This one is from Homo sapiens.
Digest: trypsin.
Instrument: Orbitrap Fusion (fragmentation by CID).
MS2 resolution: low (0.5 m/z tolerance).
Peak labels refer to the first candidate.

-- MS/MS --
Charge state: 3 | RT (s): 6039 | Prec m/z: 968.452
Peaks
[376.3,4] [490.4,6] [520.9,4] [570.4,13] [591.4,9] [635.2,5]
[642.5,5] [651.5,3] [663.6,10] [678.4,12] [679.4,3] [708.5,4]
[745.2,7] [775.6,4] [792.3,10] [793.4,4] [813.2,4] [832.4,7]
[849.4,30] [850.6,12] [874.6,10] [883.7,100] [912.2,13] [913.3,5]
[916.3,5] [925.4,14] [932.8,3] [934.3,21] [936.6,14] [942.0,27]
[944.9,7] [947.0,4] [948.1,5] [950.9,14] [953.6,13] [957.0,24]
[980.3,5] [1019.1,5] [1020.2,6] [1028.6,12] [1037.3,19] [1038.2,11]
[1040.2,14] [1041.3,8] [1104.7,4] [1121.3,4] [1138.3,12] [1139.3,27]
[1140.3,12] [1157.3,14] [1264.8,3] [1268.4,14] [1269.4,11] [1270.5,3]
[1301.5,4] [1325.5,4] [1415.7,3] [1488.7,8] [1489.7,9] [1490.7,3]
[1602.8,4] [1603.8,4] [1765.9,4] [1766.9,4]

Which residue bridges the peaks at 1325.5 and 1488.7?
The residue matching the gap of 163.2 is tyrosine (Y), residue mass 163.1.

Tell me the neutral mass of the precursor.
Evaluating 3 × (m/z − 1.00728) gives 2902.334 Da.

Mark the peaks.
570.4 → b7++
591.4 → y3
678.4 → y4
679.4 → y4 iso1
708.5 → y11++
792.3 → y5
793.4 → y5 iso1
813.2 → b4
832.4 → y6-NH3
849.4 → y6
883.7 → b12++
912.2 → b5
913.3 → b5 iso1
934.3 → b13++
980.3 → y7
1020.2 → y8-NH3
1037.3 → y8
1038.2 → y8 iso1
1040.2 → b6
1041.3 → b6 iso1
1138.3 → y9
1139.3 → b7
1140.3 → b7 iso1
1157.3 → b18++
1268.4 → b8
1269.4 → b8 iso1
1301.5 → y10
1325.5 → b9
1415.7 → y11
1488.7 → b10
1489.7 → b10 iso1

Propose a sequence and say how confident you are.
#1 (+229.16)-FM(+15.99)C(+57.02)EVQVEGYNYTGMGNSTNK(+229.16) [0.99]